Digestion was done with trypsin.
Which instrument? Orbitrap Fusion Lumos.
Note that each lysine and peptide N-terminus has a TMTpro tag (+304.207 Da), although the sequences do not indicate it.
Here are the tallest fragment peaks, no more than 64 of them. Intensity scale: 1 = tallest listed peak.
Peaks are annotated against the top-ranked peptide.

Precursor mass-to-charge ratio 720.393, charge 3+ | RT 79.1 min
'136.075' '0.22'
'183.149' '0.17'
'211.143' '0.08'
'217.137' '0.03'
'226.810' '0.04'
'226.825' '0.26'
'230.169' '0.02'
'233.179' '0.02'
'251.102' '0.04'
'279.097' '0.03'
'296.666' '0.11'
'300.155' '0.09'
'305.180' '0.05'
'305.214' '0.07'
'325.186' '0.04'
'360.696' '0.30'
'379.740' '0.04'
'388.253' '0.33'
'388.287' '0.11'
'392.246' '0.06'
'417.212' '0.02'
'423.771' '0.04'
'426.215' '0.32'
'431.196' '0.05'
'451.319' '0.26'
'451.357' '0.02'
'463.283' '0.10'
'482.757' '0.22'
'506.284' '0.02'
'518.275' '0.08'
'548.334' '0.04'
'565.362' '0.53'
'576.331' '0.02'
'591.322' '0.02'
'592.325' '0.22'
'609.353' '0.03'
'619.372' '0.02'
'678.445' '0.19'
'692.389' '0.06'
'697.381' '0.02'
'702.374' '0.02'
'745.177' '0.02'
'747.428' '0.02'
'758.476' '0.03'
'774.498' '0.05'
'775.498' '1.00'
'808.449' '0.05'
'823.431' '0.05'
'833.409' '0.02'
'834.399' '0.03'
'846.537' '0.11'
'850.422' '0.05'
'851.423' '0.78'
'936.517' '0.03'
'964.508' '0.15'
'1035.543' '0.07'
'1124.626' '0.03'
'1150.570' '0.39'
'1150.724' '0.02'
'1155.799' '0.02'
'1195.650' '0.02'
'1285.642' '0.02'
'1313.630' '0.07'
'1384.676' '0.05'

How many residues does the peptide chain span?
Peptide length = 14 residues.

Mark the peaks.
136.075 is Y immonium | 183.149 is internal PL-28 | 211.143 is internal PL | 251.102 is internal DY-28 | 279.097 is internal DY | 300.155 is internal LAD | 305.214 is tag ion | 325.186 is internal PLN | 379.740 is y4-17(2+) | 388.253 is y4(2+) | 392.246 is b1 | 423.771 is y5(2+) | 431.196 is internal MLAD | 451.319 is y1 | 463.283 is b2 | 548.334 is y2-17 | 565.362 is y2 | 592.325 is b3 | 678.445 is y3 | 702.374 is b4-18 | 758.476 is y4-17 | 775.498 is y4 | 823.431 is a5 | 833.409 is b5-18 | 834.399 is b5-17 | 846.537 is y5 | 851.423 is b5 | 936.517 is a6 | 964.508 is b6 | 1035.543 is b7 | 1124.626 is y7 | 1150.570 is b8 | 1285.642 is a9 | 1313.630 is b9 | 1384.676 is b10

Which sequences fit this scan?
SAEQMLADYAPLNK (confidence 99%)

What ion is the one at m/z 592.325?
The m/z 592.325 peak is b3, meaning the first 3 residues (SAE), charge 1+.